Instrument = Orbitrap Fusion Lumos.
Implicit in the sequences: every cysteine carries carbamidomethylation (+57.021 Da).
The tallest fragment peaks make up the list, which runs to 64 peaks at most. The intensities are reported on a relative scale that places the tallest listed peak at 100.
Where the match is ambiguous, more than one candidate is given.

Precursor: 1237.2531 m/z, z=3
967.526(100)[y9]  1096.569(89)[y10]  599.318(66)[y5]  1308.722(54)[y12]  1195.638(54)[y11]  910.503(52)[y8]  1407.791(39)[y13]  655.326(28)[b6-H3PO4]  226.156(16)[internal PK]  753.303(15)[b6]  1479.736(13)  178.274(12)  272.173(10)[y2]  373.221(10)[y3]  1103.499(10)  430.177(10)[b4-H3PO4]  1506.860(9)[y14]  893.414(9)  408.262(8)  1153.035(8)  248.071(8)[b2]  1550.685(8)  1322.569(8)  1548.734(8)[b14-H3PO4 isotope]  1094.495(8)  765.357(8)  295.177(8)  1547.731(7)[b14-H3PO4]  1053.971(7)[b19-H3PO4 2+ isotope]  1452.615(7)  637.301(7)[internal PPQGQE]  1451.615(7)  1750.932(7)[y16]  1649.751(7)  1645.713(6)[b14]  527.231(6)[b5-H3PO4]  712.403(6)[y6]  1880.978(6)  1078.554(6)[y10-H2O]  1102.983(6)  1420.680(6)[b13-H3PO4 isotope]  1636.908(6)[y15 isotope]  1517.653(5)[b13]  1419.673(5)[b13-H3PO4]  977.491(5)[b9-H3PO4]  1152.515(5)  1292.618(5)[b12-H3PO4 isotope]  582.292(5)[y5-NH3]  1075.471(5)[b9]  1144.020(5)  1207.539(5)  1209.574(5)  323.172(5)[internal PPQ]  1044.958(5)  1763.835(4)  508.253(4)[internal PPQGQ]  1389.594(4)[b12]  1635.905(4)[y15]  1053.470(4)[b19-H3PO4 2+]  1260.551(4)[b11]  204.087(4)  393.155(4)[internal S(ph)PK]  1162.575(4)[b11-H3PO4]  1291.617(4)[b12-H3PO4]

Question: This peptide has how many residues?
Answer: Residues: 33.

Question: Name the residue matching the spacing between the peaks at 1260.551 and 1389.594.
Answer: Between the peaks lies a gap of 129.043, matching glutamate (E), for which the residue mass is 129.043.

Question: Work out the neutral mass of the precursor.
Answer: With 1.00728 as the proton mass, (m/z − 1.00728) × 3 = 3708.737 Da.

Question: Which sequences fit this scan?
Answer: SCLS(ph)PKPPQGQEQQGQEDEVVLVEGPTLPETPR - very high

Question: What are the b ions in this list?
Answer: b2, b6, b9, b11, b12, b13 and b14.

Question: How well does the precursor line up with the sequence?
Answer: That is an error of +0.9 ppm, since the calculated m/z is 1237.2520.

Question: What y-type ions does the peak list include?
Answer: y2, y3, y5, y6, y8, y9, y10, y11, y12, y13, y14, y15 and y16.

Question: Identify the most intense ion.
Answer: m/z 967.526 is labelled y9, which refers to the last 9 residues (GPTLPETPR), charge 1+.